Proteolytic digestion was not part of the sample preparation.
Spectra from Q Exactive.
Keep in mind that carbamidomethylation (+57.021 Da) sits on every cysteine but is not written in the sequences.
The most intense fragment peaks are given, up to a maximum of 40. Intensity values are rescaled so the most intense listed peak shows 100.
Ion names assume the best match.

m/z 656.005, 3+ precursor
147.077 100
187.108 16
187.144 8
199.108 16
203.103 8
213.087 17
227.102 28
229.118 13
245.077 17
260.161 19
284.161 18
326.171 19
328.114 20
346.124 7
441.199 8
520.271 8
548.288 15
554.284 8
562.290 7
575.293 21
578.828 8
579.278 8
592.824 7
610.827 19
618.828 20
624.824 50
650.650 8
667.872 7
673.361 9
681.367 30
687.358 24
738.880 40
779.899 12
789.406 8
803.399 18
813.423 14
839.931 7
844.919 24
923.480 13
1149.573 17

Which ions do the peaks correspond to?
ion	m/z
y1	147.077
int. PE-CO	199.108
int. PE	227.102
int. EV	229.118
int. DE	245.077
y2	260.161
int. PEV	326.171
int. DET-H2O	328.114
int. DET	346.124
int. PEVLD	554.284
b10++	575.293
b11++	624.824
b12++	681.367
b13++	738.880
b14++	803.399
b15-H2O++	844.919
b8	923.480
b10	1149.573

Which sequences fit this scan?
1) VGTKRYM[Oxidation]APEVLDETIQ - 99%

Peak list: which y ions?
y1 and y2.

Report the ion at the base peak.
The identity of the m/z 147.077 peak is y1: the last residue (Q), charge 1+.

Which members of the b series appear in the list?
b8, b10, b11, b12, b13 and b14.

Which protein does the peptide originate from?
Activin receptor type-1 (Acvr1, P37172, Mus musculus), residues 376 to 392.